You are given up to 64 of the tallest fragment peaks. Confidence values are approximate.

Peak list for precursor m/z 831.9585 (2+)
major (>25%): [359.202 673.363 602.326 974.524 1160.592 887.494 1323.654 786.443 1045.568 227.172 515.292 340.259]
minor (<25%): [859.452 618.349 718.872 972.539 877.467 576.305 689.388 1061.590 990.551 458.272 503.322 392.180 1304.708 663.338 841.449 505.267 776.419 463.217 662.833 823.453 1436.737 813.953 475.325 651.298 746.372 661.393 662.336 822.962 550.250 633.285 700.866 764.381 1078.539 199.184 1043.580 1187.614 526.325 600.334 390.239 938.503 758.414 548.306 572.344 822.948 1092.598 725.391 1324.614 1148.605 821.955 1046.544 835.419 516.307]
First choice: no confident match
Observed mass: 1661.902 Da

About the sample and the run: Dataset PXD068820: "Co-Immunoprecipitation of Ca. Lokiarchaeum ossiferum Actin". Biological source: Candidatus Lokiarchaeum ossiferum. Sample details: material: formaldehyde-crosslinked cell lysate; treatment: anti-Lokiactin antibody pull-down; extract: immunoprecipitation, on-bead digest. Enzyme used for proteolysis: trypsin. Instrument of acquisition: timsTOF HT.